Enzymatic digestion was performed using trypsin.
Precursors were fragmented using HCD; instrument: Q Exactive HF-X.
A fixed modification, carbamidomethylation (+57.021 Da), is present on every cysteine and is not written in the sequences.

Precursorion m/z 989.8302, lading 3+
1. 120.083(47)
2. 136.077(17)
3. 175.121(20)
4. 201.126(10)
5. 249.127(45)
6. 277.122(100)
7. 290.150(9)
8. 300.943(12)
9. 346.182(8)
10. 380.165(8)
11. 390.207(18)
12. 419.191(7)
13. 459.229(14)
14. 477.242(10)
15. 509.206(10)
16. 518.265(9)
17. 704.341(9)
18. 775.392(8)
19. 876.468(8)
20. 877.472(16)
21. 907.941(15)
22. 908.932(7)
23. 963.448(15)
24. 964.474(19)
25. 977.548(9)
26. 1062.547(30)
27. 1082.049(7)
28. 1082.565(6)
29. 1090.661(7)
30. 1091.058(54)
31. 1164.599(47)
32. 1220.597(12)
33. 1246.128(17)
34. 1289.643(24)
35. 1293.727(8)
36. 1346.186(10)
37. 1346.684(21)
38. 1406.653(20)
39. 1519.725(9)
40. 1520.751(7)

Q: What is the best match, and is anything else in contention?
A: FELSYFGPVIGTHLGEGSLGMAWVEDR
ID confidence: 0.99
Competing matches: n/a

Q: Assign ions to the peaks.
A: 120.083 (immonium F), 136.077 (immonium Y), 175.121 (y1), 201.126 (internal LS), 249.127 (a2), 277.122 (b2), 290.150 (y2), 390.207 (b3), 419.191 (y3), 459.229 (b4-H2O), 477.242 (b4), 518.265 (y4), 704.341 (y5), 775.392 (y6), 907.941 (y17 2+), 963.448 (y8), 964.474 (y18 2+), 1062.547 (y20 2+), 1082.049 (y21-H2O 2+), 1091.058 (y21 2+), 1164.599 (y22 2+), 1220.597 (y11), 1246.128 (y23 2+), 1289.643 (y24 2+), 1346.186 (y25 2+), 1346.684 (y25 2+ iso1), 1406.653 (y13)

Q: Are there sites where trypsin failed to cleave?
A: Zero.

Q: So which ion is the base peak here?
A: Identity of m/z 277.122: b2 - the first 2 residues (FE), charge 1+.

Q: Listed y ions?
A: y1, y2, y3, y4, y5, y6, y8, y11, y13, y17, y18, y20, y21, y22, y23, y24 and y25.

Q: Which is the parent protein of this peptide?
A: DegV family protein (RAK27_08935, A0AAW9JYS1, Carnobacterium maltaromaticum), residues 255 to 281.